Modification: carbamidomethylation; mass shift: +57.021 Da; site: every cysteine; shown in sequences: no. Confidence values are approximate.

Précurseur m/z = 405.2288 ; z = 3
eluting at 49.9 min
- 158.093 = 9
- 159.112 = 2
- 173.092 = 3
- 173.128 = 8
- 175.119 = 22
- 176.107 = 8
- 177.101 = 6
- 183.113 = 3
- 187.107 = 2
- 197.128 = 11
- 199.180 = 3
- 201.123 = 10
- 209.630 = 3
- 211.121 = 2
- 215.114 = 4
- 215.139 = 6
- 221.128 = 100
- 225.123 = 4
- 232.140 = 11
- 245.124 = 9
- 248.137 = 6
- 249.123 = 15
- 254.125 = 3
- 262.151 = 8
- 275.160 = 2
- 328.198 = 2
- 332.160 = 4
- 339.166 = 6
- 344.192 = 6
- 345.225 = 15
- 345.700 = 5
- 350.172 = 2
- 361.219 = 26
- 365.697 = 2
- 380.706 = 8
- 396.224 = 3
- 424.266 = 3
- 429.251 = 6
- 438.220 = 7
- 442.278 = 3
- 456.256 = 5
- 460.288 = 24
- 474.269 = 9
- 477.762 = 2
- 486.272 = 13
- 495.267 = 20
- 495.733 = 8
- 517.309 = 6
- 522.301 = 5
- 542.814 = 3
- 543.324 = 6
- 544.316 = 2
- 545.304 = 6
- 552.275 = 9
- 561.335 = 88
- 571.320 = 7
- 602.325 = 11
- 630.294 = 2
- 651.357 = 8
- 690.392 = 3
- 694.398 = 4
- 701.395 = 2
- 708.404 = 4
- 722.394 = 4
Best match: ELNRVGAELGR
Match probability: 90%
Could also be: none
PTMs: none | Formula: C50H88N18O17 | Matched intensity: 29% | Bonds covered: 10 of 10 | Source protein: Homocysteine S-methyltransferase family protein (SPO1884, Q5LS84) | Protein positions: 85-95 | Species: Ruegeria pomeroyi | Measured neutral mass: 1212.665 Da
Ion assignments: y1-NH3 = 158.093, y1 = 175.119, y2-NH3 = 215.114, a2 = 215.139, b2-H2O = 225.123, y2 = 232.140, b4-H2O(2+) = 248.137, y3-NH3 = 328.198, b3-H2O = 339.166, y3 = 345.225, y8(2+) = 429.251, y4-H2O = 456.256, y4 = 474.269, y9-NH3(2+) = 477.762, y9(2+) = 486.272, b4-H2O = 495.267, y10(2+) = 542.814, y5 = 545.304, y6 = 602.325, b6-H2O = 651.357, y7 = 701.395, b7-H2O = 722.394

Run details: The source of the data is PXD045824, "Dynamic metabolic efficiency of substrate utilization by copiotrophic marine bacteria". Species listed for the study: Alteromonas macleodii and Ruegeria pomeroyi DSS-3. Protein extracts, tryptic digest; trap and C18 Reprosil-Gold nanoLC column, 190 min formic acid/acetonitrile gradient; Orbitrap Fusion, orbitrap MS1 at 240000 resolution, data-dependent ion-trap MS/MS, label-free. The sample: strain: DSS-3; material: cells; medium: glucose + acetate. The digest was prepared with trypsin. Mass spectrometer used: Orbitrap Fusion.